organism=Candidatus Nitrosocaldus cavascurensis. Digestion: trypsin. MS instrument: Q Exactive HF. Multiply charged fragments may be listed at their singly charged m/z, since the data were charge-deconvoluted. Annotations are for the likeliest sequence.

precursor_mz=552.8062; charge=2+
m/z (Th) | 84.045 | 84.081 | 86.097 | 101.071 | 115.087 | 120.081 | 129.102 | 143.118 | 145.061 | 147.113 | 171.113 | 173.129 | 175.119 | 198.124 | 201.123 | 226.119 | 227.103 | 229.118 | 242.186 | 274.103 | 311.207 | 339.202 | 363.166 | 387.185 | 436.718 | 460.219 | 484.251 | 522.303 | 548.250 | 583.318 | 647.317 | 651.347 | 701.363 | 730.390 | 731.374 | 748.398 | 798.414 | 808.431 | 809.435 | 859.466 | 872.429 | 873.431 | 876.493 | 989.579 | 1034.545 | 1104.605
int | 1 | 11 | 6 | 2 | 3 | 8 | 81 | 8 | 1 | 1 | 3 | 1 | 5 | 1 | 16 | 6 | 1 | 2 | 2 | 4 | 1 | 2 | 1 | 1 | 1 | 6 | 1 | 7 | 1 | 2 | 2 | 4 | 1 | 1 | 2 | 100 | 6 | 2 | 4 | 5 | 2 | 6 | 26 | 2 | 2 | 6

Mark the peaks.
175.12 [y1], 522.30 [y4], 651.35 [y5], 748.40 [y6], 876.49 [y7], 989.58 [y8], 229.12 [b2], 731.37 [y6-17], 859.47 [y7-17], 339.20 [b3-18], 201.12 [a2], 1104.61 [p], 227.10 [int PE], 242.19 [int IK], 84.05 [imm(E-18)], 84.08 [imm(K-17)], 86.10 [imm(L/I)], 120.08 [imm(F)]

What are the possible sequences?
DIKPEFSIR 99%

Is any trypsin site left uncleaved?
There are none.